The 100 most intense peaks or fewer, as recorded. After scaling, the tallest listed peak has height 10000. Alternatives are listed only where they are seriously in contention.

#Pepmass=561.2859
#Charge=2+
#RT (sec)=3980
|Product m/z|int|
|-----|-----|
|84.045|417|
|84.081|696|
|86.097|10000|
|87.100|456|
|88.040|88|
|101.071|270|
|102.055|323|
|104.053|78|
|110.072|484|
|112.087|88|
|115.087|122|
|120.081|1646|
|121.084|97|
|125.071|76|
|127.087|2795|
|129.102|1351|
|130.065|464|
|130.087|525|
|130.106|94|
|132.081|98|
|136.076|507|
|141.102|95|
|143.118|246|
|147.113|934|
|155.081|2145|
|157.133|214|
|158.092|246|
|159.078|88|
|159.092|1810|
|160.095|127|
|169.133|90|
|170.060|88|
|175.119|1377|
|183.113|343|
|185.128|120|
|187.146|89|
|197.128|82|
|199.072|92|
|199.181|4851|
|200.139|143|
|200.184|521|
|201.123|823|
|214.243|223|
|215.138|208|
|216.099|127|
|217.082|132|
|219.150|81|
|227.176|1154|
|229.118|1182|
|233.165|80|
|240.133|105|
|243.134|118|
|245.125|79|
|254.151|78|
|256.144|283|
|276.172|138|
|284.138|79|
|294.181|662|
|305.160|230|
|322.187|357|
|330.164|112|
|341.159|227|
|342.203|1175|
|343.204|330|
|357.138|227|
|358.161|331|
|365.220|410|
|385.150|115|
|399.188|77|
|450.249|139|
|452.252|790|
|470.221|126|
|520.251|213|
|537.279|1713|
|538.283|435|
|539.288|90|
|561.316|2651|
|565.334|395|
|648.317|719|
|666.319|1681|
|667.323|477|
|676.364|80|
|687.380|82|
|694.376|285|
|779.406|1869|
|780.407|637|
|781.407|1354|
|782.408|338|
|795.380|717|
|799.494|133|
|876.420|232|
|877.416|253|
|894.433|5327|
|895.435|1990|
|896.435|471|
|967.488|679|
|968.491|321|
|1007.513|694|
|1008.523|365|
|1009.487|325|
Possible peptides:
1. GPWSEISAFK 0.99
Molecular formula: C53H76N12O15 | Calculated mass: 1120.5553 Da | Bond coverage: 8 of 9 | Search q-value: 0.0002 | From protein: Fibronectin type-III domain-containing protein (DPMN_005633, A0A9D4MSK6)
Ions assigned:
84.045 imm(E-H2O)
84.081 imm(K-NH3)
86.097 imm(L/I)
87.100 imm(L/I) isotope
102.055 imm(E)
120.081 imm(F)
121.084 imm(F) isotope
127.087 a2
129.102 y1-H2O
130.087 y1-NH3
130.106 y1-H2O isotope
147.113 y1
155.081 b2
159.078 internal SA
159.092 imm(W)
160.095 imm(W) isotope
183.113 internal IS-H2O
199.072 internal SE-H2O
201.123 internal IS
215.138 internal EI-CO
217.082 internal SE
243.134 internal EI
256.144 internal PW-CO
276.172 y2-H2O
284.138 internal PW
294.181 y2
330.164 internal SEI
341.159 b3
365.220 y3
452.252 y4
565.334 y5
676.364 y6-H2O
694.376 y6
781.407 y7
782.408 y7 isotope
967.488 y8
968.491 y8 isotope
Probably co-isolated: LLDLESQFR (2+, m/z 560.80): y1 175.119, b2 227.176, y2 322.187, b3 342.203, y3 450.249, y4 537.279, y5 666.319, y6 779.406, y7 894.433, y8 1007.513

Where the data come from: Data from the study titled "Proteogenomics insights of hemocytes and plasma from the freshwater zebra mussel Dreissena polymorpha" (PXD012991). Biological source: Dreissena polymorpha. Enzyme used for proteolysis: trypsin. Measurements were performed with Q Exactive as the instrument.